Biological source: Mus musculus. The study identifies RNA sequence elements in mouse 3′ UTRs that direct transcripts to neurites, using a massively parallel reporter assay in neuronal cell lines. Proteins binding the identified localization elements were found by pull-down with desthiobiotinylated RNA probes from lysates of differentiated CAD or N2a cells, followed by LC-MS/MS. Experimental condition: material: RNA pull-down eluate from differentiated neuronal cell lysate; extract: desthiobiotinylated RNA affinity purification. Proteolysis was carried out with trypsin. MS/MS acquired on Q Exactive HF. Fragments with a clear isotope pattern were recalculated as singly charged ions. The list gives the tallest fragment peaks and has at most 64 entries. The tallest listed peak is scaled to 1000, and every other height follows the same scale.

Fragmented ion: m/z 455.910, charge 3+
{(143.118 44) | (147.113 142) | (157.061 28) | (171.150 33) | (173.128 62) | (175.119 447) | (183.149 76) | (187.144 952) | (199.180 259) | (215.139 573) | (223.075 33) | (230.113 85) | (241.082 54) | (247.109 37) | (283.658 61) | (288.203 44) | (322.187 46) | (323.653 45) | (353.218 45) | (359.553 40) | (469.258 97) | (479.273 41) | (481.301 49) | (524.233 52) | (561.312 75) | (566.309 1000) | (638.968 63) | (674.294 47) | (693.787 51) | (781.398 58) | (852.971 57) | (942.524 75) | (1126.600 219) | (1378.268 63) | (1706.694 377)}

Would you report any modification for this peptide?
The answer is no.

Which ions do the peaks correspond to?
566.31 [y4]; 187.14 [a2]; 215.14 [b2]; 175.12 [y1]; 469.26 [y3]; 230.11 [TQ internal]; 283.66 [y4^2+]; 322.19 [y2]

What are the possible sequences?
TLLTQENPFFR
Conf.: confident

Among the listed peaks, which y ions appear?
y1, y2, y3 and y4.

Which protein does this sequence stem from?
RNA cytosine C(5)-methyltransferase NSUN2 (Nsun2, Q1HFZ0), residues 628 to 638.

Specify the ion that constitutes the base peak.
m/z 566.309 is identified as y4, representing the last 4 residues (PFFR), charge 1+.

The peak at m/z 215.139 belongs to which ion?
That peak, m/z 215.139, is b2: the first 2 residues (TL), charge 1+.